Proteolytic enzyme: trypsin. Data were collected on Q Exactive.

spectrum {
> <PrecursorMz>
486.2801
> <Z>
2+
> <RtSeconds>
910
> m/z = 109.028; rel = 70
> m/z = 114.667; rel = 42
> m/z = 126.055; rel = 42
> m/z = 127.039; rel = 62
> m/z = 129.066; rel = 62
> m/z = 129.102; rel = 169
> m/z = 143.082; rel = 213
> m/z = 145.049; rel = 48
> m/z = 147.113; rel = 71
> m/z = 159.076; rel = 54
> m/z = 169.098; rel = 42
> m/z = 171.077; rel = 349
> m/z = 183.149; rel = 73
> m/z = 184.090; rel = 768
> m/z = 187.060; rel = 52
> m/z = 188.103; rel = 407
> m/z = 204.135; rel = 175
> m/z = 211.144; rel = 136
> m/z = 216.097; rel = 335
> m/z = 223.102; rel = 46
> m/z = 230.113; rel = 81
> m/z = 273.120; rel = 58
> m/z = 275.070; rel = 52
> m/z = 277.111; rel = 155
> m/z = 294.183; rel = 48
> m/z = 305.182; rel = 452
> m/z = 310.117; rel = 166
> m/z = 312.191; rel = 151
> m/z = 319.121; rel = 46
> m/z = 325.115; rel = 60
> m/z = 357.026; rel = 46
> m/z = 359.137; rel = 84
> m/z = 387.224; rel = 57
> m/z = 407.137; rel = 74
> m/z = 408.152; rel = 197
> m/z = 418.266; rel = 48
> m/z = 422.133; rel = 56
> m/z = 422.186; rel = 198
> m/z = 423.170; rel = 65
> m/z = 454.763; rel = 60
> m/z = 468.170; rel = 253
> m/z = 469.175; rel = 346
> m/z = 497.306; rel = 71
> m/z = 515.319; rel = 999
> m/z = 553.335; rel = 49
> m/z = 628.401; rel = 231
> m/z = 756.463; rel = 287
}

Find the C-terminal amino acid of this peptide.
K, that is, lysine.

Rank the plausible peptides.
NTGALPLTGK, 99%

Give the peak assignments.
147.113: y(1), 204.135: y(2), 305.182: y(3), 418.266: y(4), 515.319: y(5), 628.401: y(6), 756.463: y(8), 216.097: b(2), 273.120: b(3), 129.102: y(1)-H2O, 497.306: y(5)-H2O, 188.103: a(2), 129.066: int(GA), 159.076: int(TG), 183.149: int(LP-CO), 211.144: int(LP), 230.113: int(TGA), 294.183: int(PLT-H2O), 312.191: int(PLT)

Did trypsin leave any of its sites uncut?
No site was missed.

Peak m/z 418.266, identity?
The peak at m/z 418.266 comes from y(4), that is, the last 4 residues (LTGK), charge 1+.

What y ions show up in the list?
y1, y2, y3, y4, y5, y6 and y8.